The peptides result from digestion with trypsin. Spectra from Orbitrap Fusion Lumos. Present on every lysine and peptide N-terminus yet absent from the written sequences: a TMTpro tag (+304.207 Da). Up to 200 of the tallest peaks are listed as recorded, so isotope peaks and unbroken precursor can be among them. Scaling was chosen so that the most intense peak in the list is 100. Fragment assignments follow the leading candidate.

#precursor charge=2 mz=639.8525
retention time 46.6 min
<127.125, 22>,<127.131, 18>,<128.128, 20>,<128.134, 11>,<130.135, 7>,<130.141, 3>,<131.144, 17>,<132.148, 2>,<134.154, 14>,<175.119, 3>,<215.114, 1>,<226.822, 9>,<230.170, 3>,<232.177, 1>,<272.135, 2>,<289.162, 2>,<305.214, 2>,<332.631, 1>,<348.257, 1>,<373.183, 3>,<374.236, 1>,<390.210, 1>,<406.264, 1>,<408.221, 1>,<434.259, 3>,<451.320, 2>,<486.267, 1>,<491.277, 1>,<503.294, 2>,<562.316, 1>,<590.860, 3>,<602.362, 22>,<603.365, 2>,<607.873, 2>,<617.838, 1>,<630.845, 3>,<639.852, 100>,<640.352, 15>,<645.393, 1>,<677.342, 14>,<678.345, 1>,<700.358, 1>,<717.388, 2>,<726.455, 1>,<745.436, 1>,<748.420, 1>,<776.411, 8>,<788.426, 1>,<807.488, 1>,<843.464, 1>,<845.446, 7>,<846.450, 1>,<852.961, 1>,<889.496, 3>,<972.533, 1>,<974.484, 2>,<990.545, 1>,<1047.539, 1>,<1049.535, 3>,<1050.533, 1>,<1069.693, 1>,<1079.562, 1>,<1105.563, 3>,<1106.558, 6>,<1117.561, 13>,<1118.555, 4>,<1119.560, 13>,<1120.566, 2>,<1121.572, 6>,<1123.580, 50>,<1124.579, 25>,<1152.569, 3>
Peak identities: 127.125 [tag reporter]; 127.131 [tag reporter]; 128.128 [tag reporter]; 128.134 [tag reporter]; 130.135 [tag reporter]; 130.141 [tag reporter]; 131.144 [tag reporter]; 132.148 [tag reporter]; 134.154 [tag reporter]; 175.119 [y1]; 215.114 [y2-NH3]; 272.135 [y3-NH3]; 289.162 [y3]; 305.214 [whole tag]; 373.183 [y4-NH3]; 390.210 [y4]; 406.264 [a1]; 434.259 [b1]; 486.267 [y5-NH3]; 491.277 [b2]; 503.294 [y5]; 562.316 [b3]; 602.362 [y6]; 603.365 [y6 isotope]; 630.845 [precursor-H2O++]; 639.852 [precursor++]; 640.352 [precursor++ isotope]; 677.342 [b4]; 678.345 [b4 isotope]; 700.358 [y7-NH3]; 717.388 [y7]; 748.420 [a5]; 776.411 [b5]; 788.426 [y8]; 845.446 [y9]; 846.450 [y9 isotope]; 889.496 [b6]; 972.533 [b7-H2O]; 990.545 [b7]
Possible sequences:
#1 EGADVLTGGR (confidence 0.99)
Modified residues: only the fixed ones | Elemental formula: C47[13C]7H92N14[15N]2O19 | Precursor mass error: +0.3 ppm | Share of listed intensity explained: 66% | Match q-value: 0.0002 | Measured neutral mass: 1277.690 Da | Stretches of unproven order: none